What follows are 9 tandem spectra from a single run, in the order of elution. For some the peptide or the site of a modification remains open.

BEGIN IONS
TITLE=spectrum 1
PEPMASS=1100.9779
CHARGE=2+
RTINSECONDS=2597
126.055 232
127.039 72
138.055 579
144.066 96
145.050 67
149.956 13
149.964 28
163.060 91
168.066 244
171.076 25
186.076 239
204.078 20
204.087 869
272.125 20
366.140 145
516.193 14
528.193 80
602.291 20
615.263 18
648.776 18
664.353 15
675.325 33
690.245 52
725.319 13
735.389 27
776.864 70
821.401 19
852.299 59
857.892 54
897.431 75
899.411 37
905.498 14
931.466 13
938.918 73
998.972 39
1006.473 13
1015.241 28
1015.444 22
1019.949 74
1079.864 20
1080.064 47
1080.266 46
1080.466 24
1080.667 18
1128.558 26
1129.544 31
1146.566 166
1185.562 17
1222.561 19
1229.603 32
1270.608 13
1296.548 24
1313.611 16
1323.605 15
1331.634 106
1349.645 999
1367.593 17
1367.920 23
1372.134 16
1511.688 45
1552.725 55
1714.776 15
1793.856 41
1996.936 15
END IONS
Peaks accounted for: 138.055 ox HexNAc fragment, 144.066 ox HexNAc fragment, 168.066 ox HexNAc-2H2O, 186.076 ox HexNAc-H2O, 204.087 ox HexNAc, 366.140 ox HexHexNAc, 516.193 b5, 528.193 ox Hex2HexNAc, 615.263 b6, 675.325 Y1^2, 776.864 Y2^2, 857.892 Y3^2, 899.411 b9, 938.918 Y4^2, 1019.949 Y5^2, 1146.566 Y0, 1349.645 Y1, 1552.725 Y2, 1714.776 Y3
Likeliest peptide: EAEDAVAN[Glycan:HexNAc2Hex4]VTK 0.90
Theoretical neutral mass: 2199.9265 Da; Intensity explained: 71%; Cleavages seen: 3 of 10; Protein: Laminin subunit alpha (A0A8R2LYW9)

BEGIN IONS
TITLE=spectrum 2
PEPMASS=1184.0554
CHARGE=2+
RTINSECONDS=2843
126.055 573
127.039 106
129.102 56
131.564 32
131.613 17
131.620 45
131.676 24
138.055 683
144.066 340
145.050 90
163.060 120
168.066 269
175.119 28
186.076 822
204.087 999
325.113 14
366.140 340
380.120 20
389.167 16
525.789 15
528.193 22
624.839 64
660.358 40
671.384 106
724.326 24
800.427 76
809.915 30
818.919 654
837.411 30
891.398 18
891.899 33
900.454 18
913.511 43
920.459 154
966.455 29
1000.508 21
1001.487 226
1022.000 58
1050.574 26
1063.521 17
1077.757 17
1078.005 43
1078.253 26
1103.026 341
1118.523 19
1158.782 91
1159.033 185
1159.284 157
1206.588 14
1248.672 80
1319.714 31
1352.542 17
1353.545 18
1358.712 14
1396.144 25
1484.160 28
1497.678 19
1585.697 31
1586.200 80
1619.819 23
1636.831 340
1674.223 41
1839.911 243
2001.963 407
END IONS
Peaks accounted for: 138.055 ox HexNAc fragment, 144.066 ox HexNAc fragment, 168.066 ox HexNAc-2H2O, 175.119 y1, 186.076 ox HexNAc-H2O, 204.087 ox HexNAc, 366.140 ox HexHexNAc, 389.167 b4, 525.789 y9^2, 528.193 ox Hex2HexNAc, 624.839 y11^2, 660.358 y12^2, 671.384 y6, 724.326 b7, 800.427 y7, 818.919 Y0^2, 837.411 b8, 913.511 y8, 920.459 Y1^2, 966.455 b9, 1050.574 y9, 1248.672 y11, 1319.714 y12, 1636.831 Y0, 1839.911 Y1
Likeliest peptide: STEAPTHIEPTVQAR with O-linked sugar of composition HexNAc2Hex2 (+730.264 Da) (unlocalised) 0.90

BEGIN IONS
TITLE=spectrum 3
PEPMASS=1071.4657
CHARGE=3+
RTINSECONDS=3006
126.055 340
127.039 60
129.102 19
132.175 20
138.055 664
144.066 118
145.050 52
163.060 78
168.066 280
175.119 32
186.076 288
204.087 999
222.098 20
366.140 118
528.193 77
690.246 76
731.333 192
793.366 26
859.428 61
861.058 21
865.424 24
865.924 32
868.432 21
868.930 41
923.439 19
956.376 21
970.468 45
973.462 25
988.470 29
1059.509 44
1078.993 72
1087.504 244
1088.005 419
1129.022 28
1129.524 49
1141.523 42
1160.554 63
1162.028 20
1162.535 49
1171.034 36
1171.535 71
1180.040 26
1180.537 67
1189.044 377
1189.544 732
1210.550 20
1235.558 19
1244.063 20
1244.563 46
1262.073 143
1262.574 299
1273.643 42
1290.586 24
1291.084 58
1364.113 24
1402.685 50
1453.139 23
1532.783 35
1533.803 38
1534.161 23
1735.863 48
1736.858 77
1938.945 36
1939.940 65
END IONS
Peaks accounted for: 138.055 ox HexNAc fragment, 144.066 ox HexNAc fragment, 168.066 ox HexNAc-2H2O, 175.119 y1, 186.076 ox HexNAc-H2O, 204.087 ox HexNAc, 366.140 ox HexHexNAc, 528.193 ox Hex2HexNAc, 731.333 y6, 859.428 y7, 865.424 y15^2, 865.924 y15^2 M+1, 970.468 y8-H2O, 973.462 y17^2, 988.470 y8, 1059.509 y9, 1087.504 Y0^2, 1088.005 Y0^2 M+1, 1160.554 y10, 1189.044 Y1^2, 1189.544 Y1^2 M+1, 1262.073 Y1+Fuc^2, 1262.574 Y1+Fuc^2 M+1, 1273.643 y11, 1290.586 Y2^2, 1291.084 Y2^2 M+1, 1402.685 y12
Likeliest peptide: N[Glycan:HexNAc2Hex3Fuc1]NTDNNVELTAEKPSENER 0.90
Theoretical neutral mass: 3211.3635 Da; Intensity explained: 76%; Cleavages seen: 10 of 18

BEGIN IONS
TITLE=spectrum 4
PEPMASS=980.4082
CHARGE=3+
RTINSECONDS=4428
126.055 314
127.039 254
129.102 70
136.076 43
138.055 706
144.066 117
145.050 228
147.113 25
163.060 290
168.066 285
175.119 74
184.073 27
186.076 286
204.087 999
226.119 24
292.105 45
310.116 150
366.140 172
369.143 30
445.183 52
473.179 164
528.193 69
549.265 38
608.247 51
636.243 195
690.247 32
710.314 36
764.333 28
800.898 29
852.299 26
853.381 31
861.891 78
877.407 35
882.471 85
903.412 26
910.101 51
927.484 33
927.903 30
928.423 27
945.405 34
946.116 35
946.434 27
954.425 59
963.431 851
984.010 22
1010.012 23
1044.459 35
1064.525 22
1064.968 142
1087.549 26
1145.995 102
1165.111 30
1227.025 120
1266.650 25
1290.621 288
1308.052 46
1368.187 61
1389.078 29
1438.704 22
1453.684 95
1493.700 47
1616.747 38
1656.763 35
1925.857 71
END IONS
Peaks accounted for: 136.076 imm(Y), 138.055 ox HexNAc fragment, 144.066 ox HexNAc fragment, 168.066 ox HexNAc-2H2O, 175.119 y1, 186.076 ox HexNAc-H2O, 204.087 ox HexNAc, 292.105 b3-H2O, 310.116 b3, 366.140 ox HexHexNAc, 445.183 a4, 473.179 b4, 528.193 ox Hex2HexNAc, 549.265 y5, 608.247 a5, 636.243 b5, 710.314 b13^2, 764.333 Y3^3, 861.891 Y0^2, 963.431 Y1^2, 1064.968 Y2^2, 1087.549 y10, 1145.995 Y3^2, 1227.025 Y4^2, 1308.052 Y5^2, 1925.857 Y1
Likeliest peptide: GDHYYPEVN[Glycan:HexNAc2Hex5]VTSGER 0.90
Theoretical neutral mass: 2938.1874 Da; Intensity explained: 66%; Cleavages seen: 6 of 14; Protein: Peroxidase (A0A8R2GCZ5)

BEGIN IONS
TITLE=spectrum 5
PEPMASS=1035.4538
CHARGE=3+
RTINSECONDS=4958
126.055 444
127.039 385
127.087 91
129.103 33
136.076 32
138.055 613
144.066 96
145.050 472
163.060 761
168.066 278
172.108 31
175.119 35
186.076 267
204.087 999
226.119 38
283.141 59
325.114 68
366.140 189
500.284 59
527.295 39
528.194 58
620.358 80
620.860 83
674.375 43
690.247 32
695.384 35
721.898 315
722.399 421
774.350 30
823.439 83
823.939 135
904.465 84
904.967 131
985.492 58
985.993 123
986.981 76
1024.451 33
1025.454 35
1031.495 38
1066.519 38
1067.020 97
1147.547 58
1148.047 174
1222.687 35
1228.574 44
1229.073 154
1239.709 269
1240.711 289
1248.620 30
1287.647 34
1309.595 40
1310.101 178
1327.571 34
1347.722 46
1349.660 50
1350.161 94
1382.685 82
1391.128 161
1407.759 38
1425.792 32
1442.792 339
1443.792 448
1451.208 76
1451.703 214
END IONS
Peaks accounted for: none made
Likeliest peptide: not identified

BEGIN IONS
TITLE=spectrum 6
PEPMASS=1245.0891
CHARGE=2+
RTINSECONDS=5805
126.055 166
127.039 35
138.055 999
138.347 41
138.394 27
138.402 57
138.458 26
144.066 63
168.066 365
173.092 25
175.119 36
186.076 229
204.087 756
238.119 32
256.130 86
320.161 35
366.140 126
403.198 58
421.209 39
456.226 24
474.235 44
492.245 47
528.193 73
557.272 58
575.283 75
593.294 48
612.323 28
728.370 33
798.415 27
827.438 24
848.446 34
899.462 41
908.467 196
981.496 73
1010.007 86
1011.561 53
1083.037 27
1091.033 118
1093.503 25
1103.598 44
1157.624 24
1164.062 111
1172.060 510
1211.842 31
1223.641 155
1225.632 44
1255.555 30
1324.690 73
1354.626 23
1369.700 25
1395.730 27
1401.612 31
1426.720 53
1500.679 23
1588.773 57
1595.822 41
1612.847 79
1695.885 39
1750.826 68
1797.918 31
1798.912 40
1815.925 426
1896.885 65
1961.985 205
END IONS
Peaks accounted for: 138.055 ox HexNAc fragment, 144.066 ox HexNAc fragment, 168.066 ox HexNAc-2H2O, 173.092 b2, 175.119 y1, 186.076 ox HexNAc-H2O, 204.087 ox HexNAc, 256.130 b3-H2O, 320.161 int. TFA, 366.140 ox HexHexNAc, 403.198 b4-H2O, 421.209 b4, 474.235 b5-H2O, 492.245 b5, 528.193 ox Hex2HexNAc, 575.283 b6-H2O, 593.294 b6, 908.467 Y1^2, 981.496 Y1+Fuc^2, 1010.007 Y2^2, 1083.037 Y2+Fuc^2, 1091.033 Y3^2, 1103.598 y10-H2O, 1172.060 Y4^2, 1225.632 b12, 1324.690 b13, 1612.847 Y0, 1815.925 Y1, 1961.985 Y1+Fuc
Likeliest peptide: ATTFATPDAIVHVN[Glycan:HexNAc2Hex2Fuc1]R 0.90
Theoretical neutral mass: 2488.1592 Da; Intensity explained: 76%; Cleavages seen: 7 of 14

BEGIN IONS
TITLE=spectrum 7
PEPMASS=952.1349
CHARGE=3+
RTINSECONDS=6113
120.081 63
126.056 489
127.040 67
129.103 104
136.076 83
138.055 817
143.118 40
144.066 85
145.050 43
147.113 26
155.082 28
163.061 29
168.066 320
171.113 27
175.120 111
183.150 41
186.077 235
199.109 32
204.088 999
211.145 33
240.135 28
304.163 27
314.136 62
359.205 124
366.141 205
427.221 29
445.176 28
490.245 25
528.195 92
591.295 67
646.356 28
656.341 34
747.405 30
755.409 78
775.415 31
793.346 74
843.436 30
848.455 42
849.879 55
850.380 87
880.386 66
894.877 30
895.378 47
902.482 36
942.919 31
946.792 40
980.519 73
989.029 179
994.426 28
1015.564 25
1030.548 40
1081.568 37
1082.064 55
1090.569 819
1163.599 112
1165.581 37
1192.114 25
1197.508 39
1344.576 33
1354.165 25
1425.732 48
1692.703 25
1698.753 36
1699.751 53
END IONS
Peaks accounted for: 120.081 imm(F), 138.055 ox HexNAc fragment, 143.118 int. AV-CO, 144.066 ox HexNAc fragment, 168.066 ox HexNAc-2H2O, 171.113 int. AV, 175.120 y1, 186.077 ox HexNAc-H2O, 204.088 ox HexNAc, 240.135 b2-NH3, 304.163 y2, 366.141 ox HexHexNAc, 528.195 ox Hex2HexNAc, 646.356 y5, 656.341 b6, 747.405 y6, 755.409 b7, 848.455 y7, 902.482 b8, 989.029 Y0^2, 1015.564 b9, 1090.569 Y1^2, 1163.599 Y1+Fuc^2, 1192.114 Y2^2, 1354.165 Y4^2
Likeliest peptide: KQQAEAVFLNTTTQIER, glycosylated (about 876 Da of glycan, composition uncertain), taking the precursor as the M+1 isotope peak 0.90

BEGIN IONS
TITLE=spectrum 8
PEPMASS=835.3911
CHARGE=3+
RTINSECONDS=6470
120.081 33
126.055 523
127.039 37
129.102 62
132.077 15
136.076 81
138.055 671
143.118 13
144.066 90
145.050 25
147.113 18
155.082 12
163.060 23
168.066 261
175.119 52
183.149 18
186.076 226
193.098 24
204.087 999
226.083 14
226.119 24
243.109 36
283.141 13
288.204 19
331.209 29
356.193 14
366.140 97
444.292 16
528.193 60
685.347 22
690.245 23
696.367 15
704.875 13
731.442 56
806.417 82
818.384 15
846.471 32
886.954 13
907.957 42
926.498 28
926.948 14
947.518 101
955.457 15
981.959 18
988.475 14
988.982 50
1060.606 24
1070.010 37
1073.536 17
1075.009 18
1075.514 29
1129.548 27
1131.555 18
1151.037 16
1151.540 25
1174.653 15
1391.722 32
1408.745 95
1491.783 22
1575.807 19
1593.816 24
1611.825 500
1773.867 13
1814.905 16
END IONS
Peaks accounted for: 136.076 imm(Y), 138.055 ox HexNAc fragment, 144.066 ox HexNAc fragment, 168.066 ox HexNAc-2H2O, 175.119 y1, 186.076 ox HexNAc-H2O, 204.087 ox HexNAc, 331.209 y3, 366.140 ox HexHexNAc, 444.292 y4, 528.193 ox Hex2HexNAc, 704.875 Y0^2, 731.442 y7, 806.417 Y1^2, 846.471 y8, 907.957 Y2^2, 947.518 y9, 988.982 Y3^2, 1060.606 y10, 1070.010 Y4^2, 1151.037 Y5^2, 1151.540 Y5^2 M+1, 1174.653 y11, 1408.745 Y0, 1611.825 Y1, 1814.905 Y2
Likeliest peptide: YANITDSSIIGVR, glycosylated (about 1095 Da of glycan, composition uncertain) 0.90

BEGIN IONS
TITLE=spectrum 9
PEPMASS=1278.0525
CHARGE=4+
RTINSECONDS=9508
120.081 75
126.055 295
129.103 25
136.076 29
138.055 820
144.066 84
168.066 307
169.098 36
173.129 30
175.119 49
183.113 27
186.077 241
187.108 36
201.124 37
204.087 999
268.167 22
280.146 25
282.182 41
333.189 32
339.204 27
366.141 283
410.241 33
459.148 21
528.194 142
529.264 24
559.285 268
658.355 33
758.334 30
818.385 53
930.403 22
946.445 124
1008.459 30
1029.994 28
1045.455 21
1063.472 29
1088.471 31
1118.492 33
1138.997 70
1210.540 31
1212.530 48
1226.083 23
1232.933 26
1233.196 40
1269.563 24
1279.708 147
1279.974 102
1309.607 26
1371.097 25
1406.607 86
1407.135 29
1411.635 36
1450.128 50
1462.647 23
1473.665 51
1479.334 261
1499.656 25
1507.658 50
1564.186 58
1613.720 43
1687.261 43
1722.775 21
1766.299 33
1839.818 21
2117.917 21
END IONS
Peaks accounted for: 120.081 imm(F), 138.055 ox HexNAc fragment, 144.066 ox HexNAc fragment, 168.066 ox HexNAc-2H2O, 173.129 a2, 175.119 y1, 183.113 b2-H2O, 186.077 ox HexNAc-H2O, 201.124 b2, 204.087 ox HexNAc, 280.146 y5^2, 282.182 b3-H2O, 333.189 y3, 366.141 ox HexHexNAc, 459.148 int. NDND, 528.194 ox Hex2HexNAc, 529.264 b5, 559.285 y5, 658.355 y6, 758.334 b7, 818.385 y7, 930.403 y17^2, 946.445 y9, 1008.459 y18^2, 1045.455 b10-H2O, 1063.472 b10, 1088.471 y19^2, 1118.492 y11, 1138.997 y20^2, 1210.540 b11, 1212.530 y21^2, 1269.563 y22^2, 1309.607 b12, 1411.635 Y0^3, 1462.647 y26^2, 1479.334 Y1^3
Likeliest peptide: VTVNDNDFSAFVIDSAN[Glycan:HexNAc2Hex2Fuc1]FTC[Carbamidomethyl]RPNEIQC[Carbamidomethyl]GDGAC[Carbamidomethyl]VPESAR 0.90
Theoretical neutral mass: 5108.1857 Da; Intensity explained: 76%; Cleavages seen: 19 of 37

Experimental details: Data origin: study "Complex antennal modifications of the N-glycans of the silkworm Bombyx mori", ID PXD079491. The sample material stems from Bombyx mori. Silkworm proteins, HILIC-enriched and trypsin-digested in solution (or gel bands in-gel digested), run on an Ultimate 3000 nano-HPLC with PepMap precolumn and a Q Exactive HF by LC-MS/MS. The sample was digested using trypsin. Mass spectrometer Q Exactive HF, fragmentation HCD.